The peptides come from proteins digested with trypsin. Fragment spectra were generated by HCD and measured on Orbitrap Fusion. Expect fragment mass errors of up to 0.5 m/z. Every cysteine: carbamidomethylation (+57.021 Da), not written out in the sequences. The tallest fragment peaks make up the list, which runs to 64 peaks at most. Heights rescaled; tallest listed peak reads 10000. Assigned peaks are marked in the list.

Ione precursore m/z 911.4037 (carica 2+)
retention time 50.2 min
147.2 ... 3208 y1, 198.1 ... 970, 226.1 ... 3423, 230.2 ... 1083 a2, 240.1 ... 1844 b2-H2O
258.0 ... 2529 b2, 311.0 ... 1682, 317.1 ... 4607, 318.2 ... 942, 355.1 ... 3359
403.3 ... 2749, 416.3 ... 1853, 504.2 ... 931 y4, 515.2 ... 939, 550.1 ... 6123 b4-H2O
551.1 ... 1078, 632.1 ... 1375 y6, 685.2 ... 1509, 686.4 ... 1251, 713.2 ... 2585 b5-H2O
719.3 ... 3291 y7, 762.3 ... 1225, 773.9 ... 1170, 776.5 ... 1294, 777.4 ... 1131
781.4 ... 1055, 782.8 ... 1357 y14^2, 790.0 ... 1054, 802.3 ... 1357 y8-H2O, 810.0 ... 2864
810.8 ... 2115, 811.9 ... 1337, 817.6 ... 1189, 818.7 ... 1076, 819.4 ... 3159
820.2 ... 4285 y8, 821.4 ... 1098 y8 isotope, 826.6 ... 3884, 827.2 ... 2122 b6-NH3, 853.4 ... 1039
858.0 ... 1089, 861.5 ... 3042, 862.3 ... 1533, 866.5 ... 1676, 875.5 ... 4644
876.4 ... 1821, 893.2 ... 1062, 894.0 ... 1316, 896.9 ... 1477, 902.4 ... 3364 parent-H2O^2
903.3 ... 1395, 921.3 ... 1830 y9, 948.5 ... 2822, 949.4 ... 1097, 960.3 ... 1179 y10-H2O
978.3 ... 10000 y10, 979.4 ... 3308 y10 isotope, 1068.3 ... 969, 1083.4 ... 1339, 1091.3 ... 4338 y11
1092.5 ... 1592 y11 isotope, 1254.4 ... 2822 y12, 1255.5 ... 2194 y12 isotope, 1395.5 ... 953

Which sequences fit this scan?
EQYM(+15.99)YLGTTSGANENK
Chance of being right: 0.99
Runners-up: none in contention

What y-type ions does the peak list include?
y1, y4, y6, y7, y8, y9, y10, y11, y12 and y14.